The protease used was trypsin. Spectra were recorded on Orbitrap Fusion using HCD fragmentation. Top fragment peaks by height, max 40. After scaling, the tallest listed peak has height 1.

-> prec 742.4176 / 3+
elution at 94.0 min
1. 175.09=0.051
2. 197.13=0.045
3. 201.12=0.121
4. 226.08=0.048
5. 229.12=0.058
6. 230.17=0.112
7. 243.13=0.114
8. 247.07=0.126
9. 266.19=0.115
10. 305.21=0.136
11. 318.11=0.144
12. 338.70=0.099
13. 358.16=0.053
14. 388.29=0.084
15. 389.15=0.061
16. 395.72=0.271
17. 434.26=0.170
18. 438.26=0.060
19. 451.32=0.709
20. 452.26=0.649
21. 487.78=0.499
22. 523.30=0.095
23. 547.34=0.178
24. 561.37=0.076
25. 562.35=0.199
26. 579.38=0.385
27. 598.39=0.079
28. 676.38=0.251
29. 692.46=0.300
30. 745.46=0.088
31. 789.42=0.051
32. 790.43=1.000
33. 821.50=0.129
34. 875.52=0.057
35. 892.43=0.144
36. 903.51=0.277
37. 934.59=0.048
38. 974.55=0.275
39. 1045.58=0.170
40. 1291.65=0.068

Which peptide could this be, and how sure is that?
* (+304.21)-ELENLAAMDLELQK(+304.21) (secure)

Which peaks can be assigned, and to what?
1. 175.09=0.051 ?
2. 197.13=0.045 ?
3. 201.12=0.121 internal-DL-CO
4. 226.08=0.048 ?
5. 229.12=0.058 internal-DL
6. 230.17=0.112 ?
7. 243.13=0.114 internal-LE
8. 247.07=0.126 internal-MD
9. 266.19=0.115 ?
10. 305.21=0.136 whole tag
11. 318.11=0.144 internal-AMD
12. 338.70=0.099 ?
13. 358.16=0.053 internal-DLE
14. 388.29=0.084 ?
15. 389.15=0.061 internal-AAMD
16. 395.72=0.271 ?
17. 434.26=0.170 b1
18. 438.26=0.060 ?
19. 451.32=0.709 y1
20. 452.26=0.649 ?
21. 487.78=0.499 ?
22. 523.30=0.095 ?
23. 547.34=0.178 b2
24. 561.37=0.076 y2-H2O
25. 562.35=0.199 y2-NH3
26. 579.38=0.385 y2
27. 598.39=0.079 ?
28. 676.38=0.251 b3
29. 692.46=0.300 y3
30. 745.46=0.088 ?
31. 789.42=0.051 ?
32. 790.43=1.000 b4
33. 821.50=0.129 y4
34. 875.52=0.057 a5
35. 892.43=0.144 ?
36. 903.51=0.277 b5
37. 934.59=0.048 y5
38. 974.55=0.275 b6
39. 1045.58=0.170 b7
40. 1291.65=0.068 b9

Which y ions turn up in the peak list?
y1, y2, y3, y4 and y5.

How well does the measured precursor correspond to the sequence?
The expected m/z is 742.4163, making the error +1.8 ppm.